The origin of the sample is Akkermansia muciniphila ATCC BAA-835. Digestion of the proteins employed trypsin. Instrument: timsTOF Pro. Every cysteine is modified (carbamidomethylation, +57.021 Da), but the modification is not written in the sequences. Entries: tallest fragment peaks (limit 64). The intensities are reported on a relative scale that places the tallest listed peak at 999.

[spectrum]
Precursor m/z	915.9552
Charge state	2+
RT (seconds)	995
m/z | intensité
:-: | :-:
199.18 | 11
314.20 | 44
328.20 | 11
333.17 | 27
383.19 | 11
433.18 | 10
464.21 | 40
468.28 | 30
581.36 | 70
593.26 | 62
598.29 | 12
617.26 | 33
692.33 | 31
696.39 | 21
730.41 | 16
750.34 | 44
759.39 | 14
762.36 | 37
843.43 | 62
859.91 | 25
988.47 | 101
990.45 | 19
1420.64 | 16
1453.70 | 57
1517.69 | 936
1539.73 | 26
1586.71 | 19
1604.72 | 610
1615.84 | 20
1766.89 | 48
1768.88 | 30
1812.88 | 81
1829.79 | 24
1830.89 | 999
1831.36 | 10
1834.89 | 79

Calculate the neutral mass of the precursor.
1829.896 Da, i.e. (m/z − 1.00728) × 2.

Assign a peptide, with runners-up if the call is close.
#1 IISPGIDM[Oxidation]PGAAVEMEGK	90%

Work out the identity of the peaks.
a2 199.18
b3 314.20
y3 333.17
int(PGID) 383.19
y4 464.21
b5 468.28
b6 581.36
y5 593.26
y12-NH3^2 617.26
y6 692.33
b7 696.39
y15-H2O^2 750.34
b8 843.43
y10 988.47
y14 1420.64
y15-CH4SO 1453.70
y15 1517.69
y16-H2O 1586.71
y16 1604.72
prec 1830.89

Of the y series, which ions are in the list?
y3, y4, y5, y6, y10, y14, y15 and y16.

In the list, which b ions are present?
b3, b5, b6, b7 and b8.